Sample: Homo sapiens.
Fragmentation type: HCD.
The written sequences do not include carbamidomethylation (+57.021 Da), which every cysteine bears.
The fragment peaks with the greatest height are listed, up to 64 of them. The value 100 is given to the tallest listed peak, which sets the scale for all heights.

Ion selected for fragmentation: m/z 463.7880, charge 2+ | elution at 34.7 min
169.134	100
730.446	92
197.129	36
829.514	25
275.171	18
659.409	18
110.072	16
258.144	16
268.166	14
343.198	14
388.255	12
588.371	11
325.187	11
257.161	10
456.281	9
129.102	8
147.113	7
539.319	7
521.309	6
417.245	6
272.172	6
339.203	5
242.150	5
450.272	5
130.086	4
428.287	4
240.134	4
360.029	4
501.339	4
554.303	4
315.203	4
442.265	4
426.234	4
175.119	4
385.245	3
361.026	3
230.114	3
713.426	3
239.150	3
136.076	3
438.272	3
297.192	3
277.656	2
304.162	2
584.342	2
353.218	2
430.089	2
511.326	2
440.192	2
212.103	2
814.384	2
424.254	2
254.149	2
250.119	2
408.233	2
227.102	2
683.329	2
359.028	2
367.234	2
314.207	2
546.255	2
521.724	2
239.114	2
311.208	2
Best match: PVAASLIQK, 99%
Formula: C42H75N11O12
Calculated monoisotopic mass: 925.5597 Da
Mass error: +1.9 ppm
Protein match: Serine/threonine-protein kinase PLK1 (PLK1, P53350)
Protein's organism: Homo sapiens
Observed mass: 925.561 Da
Fragment ions: y1 (147.11) | y2 (275.17) | y3 (388.26) | y4 (501.34) | y5 (588.37) | y6 (659.41) | y7 (730.45) | y8 (829.51) | b2 (197.13) | b3 (268.17) | b4 (339.20) | b5 (426.23) | b6 (539.32) | y1-H2O (129.10) | y1-NH3 (130.09) | y2-H2O (257.16) | y2-NH3 (258.14) | y7-NH3 (713.43) | b6-H2O (521.31) | a2 (169.13) | a4 (311.21) | a6 (511.33) | AAS-H2O internal (212.10) | AAS internal (230.11) | IQ internal (242.15) | SLI internal (314.21) | AASL internal (343.20) | ASLI internal (385.25) | SLIQ internal (442.27)